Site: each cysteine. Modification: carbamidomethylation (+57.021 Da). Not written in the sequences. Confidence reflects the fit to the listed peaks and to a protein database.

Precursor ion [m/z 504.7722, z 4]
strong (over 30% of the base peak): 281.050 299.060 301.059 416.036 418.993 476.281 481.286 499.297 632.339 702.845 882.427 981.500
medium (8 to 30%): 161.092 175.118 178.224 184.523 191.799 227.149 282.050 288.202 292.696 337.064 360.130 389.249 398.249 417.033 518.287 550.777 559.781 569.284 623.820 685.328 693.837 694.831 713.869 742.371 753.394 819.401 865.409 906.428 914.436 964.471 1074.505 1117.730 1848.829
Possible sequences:
1. ARGITINTAHVEYNSTIR, 99%
PTMs: none; Monoisotopic mass: 2015.0548 Da; Mass error: +2.4 ppm; Matched intensity: 50%; Cleavages seen: 12 of 17; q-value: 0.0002; Precursor neutral mass: 2015.060 Da
Explained peaks:
y1: 175.118
y2: 288.202
y3: 389.249
y4: 476.281
y7: 882.427
y8: 981.500
y9(2+): 559.781
y12(2+): 702.845
b4: 398.249
b5: 499.297
b10(2+): 518.287
b12(2+): 632.339
b13(2+): 713.869
y7-NH3: 865.409
y8-NH3: 964.471
y9-H2O(2+): 550.777
y12-H2O(2+): 693.837
b5-H2O: 481.286

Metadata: Protease for the digest: trypsin. The mass spectrometer used was Orbitrap Fusion Lumos, with HCD as the fragmentation method.